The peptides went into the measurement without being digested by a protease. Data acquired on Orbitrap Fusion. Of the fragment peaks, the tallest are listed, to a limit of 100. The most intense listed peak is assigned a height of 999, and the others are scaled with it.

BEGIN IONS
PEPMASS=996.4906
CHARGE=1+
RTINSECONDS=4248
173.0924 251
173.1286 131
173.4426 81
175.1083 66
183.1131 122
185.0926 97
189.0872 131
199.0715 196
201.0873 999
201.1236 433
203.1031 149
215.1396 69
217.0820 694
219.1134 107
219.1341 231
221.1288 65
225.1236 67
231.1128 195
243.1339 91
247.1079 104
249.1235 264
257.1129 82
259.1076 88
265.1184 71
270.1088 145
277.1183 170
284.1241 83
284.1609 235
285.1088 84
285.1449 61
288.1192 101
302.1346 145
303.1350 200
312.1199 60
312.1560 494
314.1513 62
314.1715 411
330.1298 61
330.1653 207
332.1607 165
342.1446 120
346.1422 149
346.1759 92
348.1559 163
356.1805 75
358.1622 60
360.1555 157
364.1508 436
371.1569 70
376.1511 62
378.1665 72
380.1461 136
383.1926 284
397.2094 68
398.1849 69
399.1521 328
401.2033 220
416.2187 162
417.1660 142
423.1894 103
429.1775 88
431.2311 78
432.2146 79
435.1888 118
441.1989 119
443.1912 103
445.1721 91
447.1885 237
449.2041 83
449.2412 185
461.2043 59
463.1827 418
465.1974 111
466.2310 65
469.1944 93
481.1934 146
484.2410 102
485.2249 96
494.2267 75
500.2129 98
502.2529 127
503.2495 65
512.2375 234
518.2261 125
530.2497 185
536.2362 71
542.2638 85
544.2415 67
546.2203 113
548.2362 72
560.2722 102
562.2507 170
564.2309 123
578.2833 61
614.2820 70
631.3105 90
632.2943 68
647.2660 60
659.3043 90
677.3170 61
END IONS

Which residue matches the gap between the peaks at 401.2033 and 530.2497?
A difference of 129.0464 is observed; it matches glutamate (E), residue mass 129.0426.

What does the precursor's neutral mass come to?
995.483 Da = 1 × (m/z − 1.00728).

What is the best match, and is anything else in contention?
{"AELSEFTTV": 0.99}

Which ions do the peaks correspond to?
173.0924 a2, 201.0873 b2, 201.1236 y2-H2O, 219.1341 y2, 312.1560 int(ELS-H2O), 314.1715 b3, 330.1653 int(ELS), 346.1422 int(SEF-H2O), 360.1555 int(EFT-H2O), 364.1508 int(SEF), 378.1665 int(EFT), 383.1926 b4-H2O, 401.2033 b4, 449.2412 y4-H2O, 465.1974 int(SEFT), 502.2529 a5, 512.2375 b5-H2O, 530.2497 b5, 578.2833 y5-H2O, 659.3043 b6-H2O, 677.3170 b6

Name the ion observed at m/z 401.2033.
The signal at m/z 401.2033 is annotated b4: the first 4 residues (AELS), charge 1+.